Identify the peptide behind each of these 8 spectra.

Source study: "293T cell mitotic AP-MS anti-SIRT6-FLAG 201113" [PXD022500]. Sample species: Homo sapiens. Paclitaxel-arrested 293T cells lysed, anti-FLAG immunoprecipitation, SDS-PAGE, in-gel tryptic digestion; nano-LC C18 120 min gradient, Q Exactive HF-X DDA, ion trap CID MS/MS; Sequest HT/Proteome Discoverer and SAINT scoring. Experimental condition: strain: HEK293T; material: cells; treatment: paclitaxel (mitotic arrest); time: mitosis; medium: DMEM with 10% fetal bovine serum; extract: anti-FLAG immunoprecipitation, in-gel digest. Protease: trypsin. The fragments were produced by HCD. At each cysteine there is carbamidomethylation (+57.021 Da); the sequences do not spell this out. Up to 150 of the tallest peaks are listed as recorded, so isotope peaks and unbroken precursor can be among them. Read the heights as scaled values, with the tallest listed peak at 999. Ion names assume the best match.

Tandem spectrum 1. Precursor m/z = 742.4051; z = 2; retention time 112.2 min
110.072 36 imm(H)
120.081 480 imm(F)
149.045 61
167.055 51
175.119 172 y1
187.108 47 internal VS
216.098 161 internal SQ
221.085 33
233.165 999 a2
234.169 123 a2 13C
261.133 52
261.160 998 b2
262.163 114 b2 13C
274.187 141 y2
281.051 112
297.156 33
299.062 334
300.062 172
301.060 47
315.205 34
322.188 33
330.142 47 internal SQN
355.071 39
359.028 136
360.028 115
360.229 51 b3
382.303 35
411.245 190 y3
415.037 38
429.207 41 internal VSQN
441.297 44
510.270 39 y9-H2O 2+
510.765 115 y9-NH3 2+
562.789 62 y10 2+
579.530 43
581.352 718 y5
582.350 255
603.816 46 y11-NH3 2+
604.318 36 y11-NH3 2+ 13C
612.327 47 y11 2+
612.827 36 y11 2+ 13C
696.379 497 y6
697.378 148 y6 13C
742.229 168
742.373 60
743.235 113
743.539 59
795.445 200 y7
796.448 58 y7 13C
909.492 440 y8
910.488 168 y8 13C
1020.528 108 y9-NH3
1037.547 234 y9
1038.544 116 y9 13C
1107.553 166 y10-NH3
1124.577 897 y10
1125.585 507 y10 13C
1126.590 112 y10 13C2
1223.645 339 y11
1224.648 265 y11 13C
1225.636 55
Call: FLVSQNVDGLHVR
Estimated confidence: 0.99
Modifications: none | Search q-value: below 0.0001 | Measured neutral mass: 1482.796 Da | Order not shown by the fragments: F1-L2, G9-L10

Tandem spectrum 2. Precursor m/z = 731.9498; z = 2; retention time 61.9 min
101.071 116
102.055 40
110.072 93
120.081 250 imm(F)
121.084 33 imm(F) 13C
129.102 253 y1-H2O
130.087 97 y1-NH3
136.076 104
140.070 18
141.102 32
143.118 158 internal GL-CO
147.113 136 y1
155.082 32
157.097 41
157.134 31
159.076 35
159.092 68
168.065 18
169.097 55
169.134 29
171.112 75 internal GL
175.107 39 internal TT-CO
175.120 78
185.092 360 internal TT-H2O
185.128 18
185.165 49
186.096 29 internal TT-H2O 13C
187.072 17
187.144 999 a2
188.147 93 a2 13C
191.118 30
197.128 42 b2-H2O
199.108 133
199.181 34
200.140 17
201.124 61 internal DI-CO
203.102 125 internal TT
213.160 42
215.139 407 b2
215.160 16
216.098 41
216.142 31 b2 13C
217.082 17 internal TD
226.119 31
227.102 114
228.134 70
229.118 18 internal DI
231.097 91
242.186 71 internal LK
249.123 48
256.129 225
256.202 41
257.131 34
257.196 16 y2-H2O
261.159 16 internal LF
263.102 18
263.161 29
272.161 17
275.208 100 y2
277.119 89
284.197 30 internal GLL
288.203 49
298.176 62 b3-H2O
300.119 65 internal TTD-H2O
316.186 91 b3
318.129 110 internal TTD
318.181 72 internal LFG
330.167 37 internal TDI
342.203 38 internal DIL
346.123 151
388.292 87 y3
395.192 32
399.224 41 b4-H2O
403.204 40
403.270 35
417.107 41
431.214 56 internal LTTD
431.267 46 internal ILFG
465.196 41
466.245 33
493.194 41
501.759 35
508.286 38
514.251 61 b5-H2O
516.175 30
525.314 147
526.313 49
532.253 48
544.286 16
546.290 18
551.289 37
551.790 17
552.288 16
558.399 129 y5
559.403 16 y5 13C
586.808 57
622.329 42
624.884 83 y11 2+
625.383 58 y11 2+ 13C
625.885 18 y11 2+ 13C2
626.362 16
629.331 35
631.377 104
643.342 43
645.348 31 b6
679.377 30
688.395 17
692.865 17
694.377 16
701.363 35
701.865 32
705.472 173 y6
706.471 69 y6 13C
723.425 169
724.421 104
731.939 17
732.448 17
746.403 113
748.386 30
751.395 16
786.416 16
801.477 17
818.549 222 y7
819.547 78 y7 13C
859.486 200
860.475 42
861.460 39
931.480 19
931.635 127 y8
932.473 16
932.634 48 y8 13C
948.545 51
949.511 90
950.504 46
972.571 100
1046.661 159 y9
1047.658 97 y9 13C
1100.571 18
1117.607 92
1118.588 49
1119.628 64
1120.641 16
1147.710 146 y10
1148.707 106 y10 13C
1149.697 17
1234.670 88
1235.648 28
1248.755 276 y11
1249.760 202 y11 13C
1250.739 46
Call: TLTTDILFGLLKK
Estimated confidence: 0.99
Modifications: none | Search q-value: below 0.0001 | Measured neutral mass: 1461.885 Da | Order not shown by the fragments: T1-L2, G9-L10

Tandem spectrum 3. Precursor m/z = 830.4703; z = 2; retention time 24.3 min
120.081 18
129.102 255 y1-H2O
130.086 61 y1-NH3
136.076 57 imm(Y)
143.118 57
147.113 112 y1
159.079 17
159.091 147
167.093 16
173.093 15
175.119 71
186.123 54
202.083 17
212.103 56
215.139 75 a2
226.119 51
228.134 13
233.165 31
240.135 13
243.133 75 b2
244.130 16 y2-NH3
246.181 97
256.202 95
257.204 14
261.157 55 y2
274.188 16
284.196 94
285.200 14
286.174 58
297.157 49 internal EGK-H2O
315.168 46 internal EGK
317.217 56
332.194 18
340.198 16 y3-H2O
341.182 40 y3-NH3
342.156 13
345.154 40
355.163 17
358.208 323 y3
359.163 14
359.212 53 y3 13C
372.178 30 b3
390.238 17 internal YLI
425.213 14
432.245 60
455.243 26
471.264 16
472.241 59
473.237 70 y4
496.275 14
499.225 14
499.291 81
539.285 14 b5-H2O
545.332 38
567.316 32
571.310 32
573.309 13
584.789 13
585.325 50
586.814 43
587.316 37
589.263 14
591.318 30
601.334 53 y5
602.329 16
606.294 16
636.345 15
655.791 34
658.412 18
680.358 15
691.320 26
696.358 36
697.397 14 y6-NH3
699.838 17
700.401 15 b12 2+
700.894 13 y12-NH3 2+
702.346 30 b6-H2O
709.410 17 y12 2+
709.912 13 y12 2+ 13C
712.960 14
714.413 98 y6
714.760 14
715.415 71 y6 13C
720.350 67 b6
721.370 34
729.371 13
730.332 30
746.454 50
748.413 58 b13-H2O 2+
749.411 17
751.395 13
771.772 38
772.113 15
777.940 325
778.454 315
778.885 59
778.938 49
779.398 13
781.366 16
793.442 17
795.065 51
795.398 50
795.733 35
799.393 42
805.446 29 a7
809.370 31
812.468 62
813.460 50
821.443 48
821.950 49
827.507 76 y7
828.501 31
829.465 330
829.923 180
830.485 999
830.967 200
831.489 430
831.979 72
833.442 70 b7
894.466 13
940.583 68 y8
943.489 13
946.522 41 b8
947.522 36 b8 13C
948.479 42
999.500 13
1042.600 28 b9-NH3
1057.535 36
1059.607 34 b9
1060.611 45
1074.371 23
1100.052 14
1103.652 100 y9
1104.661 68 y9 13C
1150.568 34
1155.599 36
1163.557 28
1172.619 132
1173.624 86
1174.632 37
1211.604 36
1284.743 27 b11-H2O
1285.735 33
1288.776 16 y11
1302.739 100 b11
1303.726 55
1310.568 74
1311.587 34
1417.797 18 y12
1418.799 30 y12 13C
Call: LEEGKYLILKDPNK
Estimated confidence: 0.99
Modifications: none | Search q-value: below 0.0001 | Measured neutral mass: 1658.926 Da | Order not shown by the fragments: L1-E2, G4-K5

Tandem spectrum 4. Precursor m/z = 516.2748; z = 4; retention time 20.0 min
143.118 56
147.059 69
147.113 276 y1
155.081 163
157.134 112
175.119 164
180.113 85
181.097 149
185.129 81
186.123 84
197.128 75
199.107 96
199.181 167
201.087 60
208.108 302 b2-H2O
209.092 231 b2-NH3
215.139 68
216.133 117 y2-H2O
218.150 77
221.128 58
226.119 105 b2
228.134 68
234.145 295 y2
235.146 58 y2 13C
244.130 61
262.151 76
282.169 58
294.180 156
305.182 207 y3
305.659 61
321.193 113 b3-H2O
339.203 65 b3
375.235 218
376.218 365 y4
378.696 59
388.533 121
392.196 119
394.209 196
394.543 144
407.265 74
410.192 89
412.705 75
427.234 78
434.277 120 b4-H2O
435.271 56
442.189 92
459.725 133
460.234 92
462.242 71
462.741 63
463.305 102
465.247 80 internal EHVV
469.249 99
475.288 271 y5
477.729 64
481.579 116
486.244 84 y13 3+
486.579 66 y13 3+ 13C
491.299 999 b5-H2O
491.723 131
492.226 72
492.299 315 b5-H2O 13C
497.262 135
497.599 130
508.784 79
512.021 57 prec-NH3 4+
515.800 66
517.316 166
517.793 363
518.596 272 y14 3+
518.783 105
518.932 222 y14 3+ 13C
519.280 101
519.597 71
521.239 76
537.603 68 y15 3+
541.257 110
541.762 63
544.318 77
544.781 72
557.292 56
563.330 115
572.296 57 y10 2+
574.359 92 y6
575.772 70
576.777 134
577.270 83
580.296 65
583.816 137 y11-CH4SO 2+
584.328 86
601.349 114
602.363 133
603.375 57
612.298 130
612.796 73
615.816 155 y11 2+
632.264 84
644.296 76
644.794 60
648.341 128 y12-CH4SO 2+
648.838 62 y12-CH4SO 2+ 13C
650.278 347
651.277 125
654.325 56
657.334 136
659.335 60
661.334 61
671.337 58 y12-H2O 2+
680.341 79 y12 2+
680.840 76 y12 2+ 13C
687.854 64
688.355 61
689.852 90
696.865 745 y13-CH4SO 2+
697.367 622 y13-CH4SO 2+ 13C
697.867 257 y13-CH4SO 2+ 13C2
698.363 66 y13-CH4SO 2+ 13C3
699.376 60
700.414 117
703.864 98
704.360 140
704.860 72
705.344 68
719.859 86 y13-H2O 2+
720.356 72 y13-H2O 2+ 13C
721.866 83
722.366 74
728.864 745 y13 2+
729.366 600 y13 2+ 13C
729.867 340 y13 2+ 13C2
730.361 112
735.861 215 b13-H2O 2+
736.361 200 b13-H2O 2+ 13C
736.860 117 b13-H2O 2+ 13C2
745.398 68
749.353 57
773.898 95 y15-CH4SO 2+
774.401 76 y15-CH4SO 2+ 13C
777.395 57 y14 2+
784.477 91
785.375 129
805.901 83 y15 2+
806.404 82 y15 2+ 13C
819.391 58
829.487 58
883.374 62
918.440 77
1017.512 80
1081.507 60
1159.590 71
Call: QPLLGPPESM[Oxidation]REHVVAASK
Estimated confidence: 0.99
Modifications: oxidation on M10 | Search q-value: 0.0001 | Measured neutral mass: 2061.070 Da | Order not shown by the fragments: Q1-P2, M10-H13

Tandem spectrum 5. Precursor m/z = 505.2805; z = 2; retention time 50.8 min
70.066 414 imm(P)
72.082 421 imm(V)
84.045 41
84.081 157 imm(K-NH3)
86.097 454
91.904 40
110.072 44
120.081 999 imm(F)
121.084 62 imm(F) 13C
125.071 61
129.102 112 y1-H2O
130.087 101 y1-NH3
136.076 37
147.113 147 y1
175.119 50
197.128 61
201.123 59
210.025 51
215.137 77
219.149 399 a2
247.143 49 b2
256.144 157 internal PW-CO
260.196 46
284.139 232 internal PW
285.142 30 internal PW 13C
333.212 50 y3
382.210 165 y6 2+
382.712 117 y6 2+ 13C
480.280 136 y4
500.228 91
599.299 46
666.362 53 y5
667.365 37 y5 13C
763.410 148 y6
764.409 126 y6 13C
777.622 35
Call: VFPWFSVK
Estimated confidence: 0.99
Modifications: none | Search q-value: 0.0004 | Measured neutral mass: 1008.546 Da | Order not shown by the fragments: V1-F2, S6-V7

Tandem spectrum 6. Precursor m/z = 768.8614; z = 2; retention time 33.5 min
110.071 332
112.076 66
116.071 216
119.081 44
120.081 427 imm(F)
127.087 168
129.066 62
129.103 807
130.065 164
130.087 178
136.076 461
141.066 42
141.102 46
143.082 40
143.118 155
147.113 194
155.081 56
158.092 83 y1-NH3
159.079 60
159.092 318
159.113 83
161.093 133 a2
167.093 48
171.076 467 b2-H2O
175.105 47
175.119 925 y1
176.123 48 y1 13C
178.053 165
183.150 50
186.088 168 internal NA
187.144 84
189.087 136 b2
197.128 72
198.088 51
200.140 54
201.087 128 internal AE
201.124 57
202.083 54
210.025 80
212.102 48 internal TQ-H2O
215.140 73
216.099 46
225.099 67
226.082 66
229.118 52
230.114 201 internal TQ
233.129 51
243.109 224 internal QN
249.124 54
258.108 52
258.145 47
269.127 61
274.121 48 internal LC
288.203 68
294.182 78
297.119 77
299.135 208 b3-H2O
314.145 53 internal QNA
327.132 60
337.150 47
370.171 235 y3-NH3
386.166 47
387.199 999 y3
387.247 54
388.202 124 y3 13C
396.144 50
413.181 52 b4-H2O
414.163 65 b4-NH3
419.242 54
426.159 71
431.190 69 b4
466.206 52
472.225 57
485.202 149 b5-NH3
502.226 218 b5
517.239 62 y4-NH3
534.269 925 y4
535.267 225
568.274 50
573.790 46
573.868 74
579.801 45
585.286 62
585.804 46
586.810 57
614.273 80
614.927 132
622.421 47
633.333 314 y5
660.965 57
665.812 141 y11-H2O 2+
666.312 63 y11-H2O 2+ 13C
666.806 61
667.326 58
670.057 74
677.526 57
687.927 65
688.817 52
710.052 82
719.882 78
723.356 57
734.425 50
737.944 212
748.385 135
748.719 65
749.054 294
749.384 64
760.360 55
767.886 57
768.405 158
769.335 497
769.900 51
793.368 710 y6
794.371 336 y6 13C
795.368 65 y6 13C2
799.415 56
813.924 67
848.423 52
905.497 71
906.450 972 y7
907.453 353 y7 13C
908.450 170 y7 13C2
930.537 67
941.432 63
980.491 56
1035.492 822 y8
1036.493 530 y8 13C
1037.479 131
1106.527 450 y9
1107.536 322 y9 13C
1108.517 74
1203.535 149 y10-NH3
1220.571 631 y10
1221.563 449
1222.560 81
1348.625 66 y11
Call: STQNAELCVFPDR
Estimated confidence: 0.99
Modifications: only the fixed ones | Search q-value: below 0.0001 | Measured neutral mass: 1535.708 Da | Order not shown by the fragments: S1-T2, P11-D12

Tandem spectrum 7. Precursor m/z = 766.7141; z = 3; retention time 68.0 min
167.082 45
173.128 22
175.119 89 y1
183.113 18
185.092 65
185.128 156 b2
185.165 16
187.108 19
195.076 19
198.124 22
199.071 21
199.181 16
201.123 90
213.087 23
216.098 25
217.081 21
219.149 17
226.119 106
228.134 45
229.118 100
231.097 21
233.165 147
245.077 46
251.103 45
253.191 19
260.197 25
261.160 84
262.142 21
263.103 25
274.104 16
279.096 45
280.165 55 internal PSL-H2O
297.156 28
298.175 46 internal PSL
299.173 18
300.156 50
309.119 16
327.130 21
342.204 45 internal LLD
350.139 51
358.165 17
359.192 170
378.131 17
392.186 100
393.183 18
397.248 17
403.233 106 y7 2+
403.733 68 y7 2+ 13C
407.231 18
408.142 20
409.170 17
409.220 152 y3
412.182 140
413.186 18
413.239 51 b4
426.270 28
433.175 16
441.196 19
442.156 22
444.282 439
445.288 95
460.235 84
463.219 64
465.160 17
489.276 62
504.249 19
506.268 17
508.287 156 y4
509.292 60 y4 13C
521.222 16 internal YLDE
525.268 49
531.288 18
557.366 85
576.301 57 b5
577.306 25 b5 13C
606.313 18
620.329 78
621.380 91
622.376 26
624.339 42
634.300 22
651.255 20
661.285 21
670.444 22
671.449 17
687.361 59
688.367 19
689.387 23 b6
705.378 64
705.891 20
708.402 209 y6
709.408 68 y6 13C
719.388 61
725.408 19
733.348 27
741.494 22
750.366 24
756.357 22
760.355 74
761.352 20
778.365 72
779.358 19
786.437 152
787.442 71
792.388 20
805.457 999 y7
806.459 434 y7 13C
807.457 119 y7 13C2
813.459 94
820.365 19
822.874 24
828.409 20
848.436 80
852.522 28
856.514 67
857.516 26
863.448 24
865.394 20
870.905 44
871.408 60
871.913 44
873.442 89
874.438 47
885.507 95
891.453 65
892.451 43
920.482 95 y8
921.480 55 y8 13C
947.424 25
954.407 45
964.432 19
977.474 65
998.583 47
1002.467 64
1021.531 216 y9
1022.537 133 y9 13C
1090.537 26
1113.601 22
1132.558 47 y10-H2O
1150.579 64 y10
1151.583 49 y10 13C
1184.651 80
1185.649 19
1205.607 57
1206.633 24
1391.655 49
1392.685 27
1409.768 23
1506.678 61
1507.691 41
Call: ALLDYLDENTETDPSLVFSR
Estimated confidence: 0.99
Modifications: none | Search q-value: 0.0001 | Measured neutral mass: 2297.120 Da | Order not shown by the fragments: A1-L2, L3-D4, D7-T10, S15-L16, F18-S19

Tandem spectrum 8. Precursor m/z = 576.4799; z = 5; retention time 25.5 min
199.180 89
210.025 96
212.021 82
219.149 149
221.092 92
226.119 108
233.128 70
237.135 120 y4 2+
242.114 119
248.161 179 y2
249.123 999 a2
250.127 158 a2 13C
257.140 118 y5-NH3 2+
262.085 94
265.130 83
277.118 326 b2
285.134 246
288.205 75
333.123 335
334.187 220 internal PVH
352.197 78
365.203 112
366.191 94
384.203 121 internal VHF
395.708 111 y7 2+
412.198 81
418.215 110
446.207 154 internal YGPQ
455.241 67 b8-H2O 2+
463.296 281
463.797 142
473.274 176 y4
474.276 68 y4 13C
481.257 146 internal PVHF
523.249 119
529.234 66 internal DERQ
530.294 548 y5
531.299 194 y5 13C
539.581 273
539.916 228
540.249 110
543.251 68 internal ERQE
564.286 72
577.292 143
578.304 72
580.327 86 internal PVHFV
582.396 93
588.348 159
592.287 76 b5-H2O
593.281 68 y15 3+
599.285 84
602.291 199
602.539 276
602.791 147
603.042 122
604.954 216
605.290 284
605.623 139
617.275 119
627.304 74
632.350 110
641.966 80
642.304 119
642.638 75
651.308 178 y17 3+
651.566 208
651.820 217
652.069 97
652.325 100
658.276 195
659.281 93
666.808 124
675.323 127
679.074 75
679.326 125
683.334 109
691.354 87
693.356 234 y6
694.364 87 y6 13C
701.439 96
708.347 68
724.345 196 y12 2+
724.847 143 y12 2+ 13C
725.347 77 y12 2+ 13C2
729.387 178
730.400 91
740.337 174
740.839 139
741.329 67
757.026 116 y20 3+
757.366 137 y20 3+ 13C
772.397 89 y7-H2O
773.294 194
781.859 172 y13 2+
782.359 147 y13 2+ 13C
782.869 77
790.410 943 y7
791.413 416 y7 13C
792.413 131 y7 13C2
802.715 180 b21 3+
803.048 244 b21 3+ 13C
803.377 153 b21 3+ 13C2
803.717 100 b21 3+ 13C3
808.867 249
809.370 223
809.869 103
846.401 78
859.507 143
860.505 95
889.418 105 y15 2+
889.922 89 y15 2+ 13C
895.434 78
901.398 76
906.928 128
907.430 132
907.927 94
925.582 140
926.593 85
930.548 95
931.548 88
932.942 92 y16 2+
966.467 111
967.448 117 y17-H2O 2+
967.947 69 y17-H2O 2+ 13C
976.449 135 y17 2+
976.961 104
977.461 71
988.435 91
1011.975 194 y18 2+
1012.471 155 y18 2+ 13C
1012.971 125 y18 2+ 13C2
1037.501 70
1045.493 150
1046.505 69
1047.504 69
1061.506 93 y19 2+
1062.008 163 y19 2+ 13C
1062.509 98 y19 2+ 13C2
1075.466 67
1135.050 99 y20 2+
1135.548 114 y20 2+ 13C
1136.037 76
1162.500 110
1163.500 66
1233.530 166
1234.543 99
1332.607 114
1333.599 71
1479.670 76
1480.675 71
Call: FEPVHFVASSSKDERQEDPYGPQTK
Estimated confidence: 0.99
Modifications: none | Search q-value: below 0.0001 | Measured neutral mass: 2877.363 Da | Order not shown by the fragments: F1-E2, P3-H5, S11-K12, E14-D18, P22-Q23, T24-K25